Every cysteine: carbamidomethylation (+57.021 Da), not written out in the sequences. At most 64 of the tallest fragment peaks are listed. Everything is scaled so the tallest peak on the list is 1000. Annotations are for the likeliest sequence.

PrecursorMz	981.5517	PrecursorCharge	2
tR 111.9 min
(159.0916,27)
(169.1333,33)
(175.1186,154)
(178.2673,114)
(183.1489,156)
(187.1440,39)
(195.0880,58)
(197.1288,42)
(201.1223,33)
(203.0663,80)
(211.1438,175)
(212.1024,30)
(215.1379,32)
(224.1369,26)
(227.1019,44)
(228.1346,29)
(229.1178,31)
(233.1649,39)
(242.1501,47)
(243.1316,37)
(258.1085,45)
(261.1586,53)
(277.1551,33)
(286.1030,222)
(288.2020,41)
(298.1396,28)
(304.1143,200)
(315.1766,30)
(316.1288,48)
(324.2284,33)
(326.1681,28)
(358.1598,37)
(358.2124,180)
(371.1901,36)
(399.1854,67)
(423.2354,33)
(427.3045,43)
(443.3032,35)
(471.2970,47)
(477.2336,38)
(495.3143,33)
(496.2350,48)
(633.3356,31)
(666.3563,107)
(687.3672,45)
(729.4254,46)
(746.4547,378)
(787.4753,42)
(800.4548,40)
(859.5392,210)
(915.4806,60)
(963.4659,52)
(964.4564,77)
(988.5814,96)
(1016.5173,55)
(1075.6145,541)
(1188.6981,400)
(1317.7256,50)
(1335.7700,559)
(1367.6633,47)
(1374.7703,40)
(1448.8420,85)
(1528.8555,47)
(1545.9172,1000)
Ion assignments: 1545.9172 -> y13 | 1335.7700 -> y11 | 1075.6145 -> y9 | 1188.6981 -> y10 | 746.4547 -> y6 | 286.1030 -> b3-H2O | 859.5392 -> y7 | 304.1143 -> b3 | 358.2124 -> internal-PIF | 211.1438 -> internal-IP | 183.1489 -> internal-IP-CO | 175.1186 -> y1 | 988.5814 -> y8 | 1448.8420 -> y12 | 203.0663 -> b2 | 399.1854 -> b4-H2O | 261.1586 -> internal-IF | 496.2350 -> b5-H2O | 471.2970 -> internal-IPIF | 729.4254 -> y6-NH3 | 687.3672 -> internal-PIFLSE | 197.1288 -> internal-TI-H2O | 233.1649 -> internal-IF-CO | 187.1440 -> internal-TI-CO | 477.2336 -> internal-FLSE | 243.1316 -> internal-EI | 201.1223 -> internal-LS | 423.2354 -> y3 | 324.2284 -> internal-IPI | 215.1379 -> internal-TI
Interpretation: SDTIPIFLSEIPLLFTR
How sure: 99%
Modified residues: none | Elemental formula: C93H148N20O26 | Monoisotopic mass: 1961.0874 Da | Mass error: +0.8 ppm | Intensity explained: 77% | Bond coverage: 12 of 16 | Precursor neutral mass: 1961.089 Da

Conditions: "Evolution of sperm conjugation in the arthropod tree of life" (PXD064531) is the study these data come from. The enzyme used for digestion was trypsin. Recorded on Orbitrap Fusion Lumos.